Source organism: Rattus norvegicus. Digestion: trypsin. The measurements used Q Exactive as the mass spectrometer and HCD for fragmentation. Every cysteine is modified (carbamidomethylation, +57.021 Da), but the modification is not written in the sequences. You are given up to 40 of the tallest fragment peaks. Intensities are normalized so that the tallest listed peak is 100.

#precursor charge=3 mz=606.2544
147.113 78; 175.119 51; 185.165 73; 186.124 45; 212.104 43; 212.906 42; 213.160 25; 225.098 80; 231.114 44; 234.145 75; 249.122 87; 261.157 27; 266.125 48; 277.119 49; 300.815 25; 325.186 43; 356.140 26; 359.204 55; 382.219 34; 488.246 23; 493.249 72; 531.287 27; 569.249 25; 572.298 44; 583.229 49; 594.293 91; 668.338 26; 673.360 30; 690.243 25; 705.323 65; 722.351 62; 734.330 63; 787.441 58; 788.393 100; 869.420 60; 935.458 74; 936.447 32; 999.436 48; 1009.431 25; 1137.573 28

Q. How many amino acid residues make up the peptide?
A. 15 amino acid residues.

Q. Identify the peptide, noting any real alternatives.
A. {"GKNDCDEEFQSCLSK": 0.99}

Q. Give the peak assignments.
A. y1 = 147.113 | b2 = 186.124 | y2 = 234.145 | y5 = 594.293 | y6-NH3 = 705.323 | y6 = 722.351 | y7 = 869.420